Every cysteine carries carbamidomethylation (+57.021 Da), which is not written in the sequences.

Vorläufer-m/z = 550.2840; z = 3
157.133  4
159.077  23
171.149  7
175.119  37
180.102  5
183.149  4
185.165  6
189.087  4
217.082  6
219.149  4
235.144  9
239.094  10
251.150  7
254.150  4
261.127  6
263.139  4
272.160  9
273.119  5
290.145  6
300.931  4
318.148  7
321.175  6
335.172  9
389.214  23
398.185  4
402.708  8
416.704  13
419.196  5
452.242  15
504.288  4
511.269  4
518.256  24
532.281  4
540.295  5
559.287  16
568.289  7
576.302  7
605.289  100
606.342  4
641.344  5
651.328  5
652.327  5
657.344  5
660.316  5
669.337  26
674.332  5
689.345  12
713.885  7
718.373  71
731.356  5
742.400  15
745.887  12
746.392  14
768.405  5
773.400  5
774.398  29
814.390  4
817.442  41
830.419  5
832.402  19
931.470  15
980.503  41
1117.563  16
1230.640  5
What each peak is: y1 +R = 175.119, y2 +D = 290.145, y3 +V = 389.214, y4 +E = 518.256, y5 +S = 605.289, y6 +I = 718.373, y7 +V = 817.442, y8 +Y = 980.503, y9 +H = 1117.563, y9²⁺ = 559.287, y10 +I = 1230.640, y11²⁺ +M(ox) = 689.345, y12²⁺ +L = 745.887, y13²⁺ +G = 774.398, b2 +TG = 159.077, b3 +L = 272.160, b4 +M(ox) = 419.196, b5 +I = 532.281, b6 +H = 669.337, b6²⁺ = 335.172, b7 +Y = 832.402, b7²⁺ = 416.704, b8 +V = 931.470, y2-NH3 = 273.119, y11-CH4SO²⁺ = 657.344, y12-CH4SO²⁺ = 713.885, y13-CH4SO²⁺ = 742.400, b3-H2O = 254.150, b6-H2O = 651.328, b7-CH4SO = 768.405, b7-H2O = 814.390, a5 = 504.288, a6 = 641.344, internal-SE-CO = 189.087, internal-SE = 217.082, internal-YV-CO = 235.144, internal-IH = 251.150, internal-LM(ox) = 261.127, internal-YV = 263.139, internal-GLM(ox) = 318.148, internal-M(ox)IH = 398.185, internal-LM(ox)IH = 511.269, y12²⁺ M+1 = 746.392
Peptide call: TGLM(ox)IHYVISEVDR
Certainty: 0.99
Formula: C72H117N19O23S
Precursor error: +0.7 ppm
Share of listed intensity explained: 84%
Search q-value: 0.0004
Precursor neutral mass: 1647.830 Da
Stretches of unproven order: none

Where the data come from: Sample details: organism: Botrytis cinerea; strain: B05.10; material: mycelium; genotype: wild type; medium: YEPD; extract: anti-lactyllysine enriched tryptic peptides. Enzymatic digestion was performed using trypsin. Spectra were recorded on Q Exactive HF using HCD fragmentation.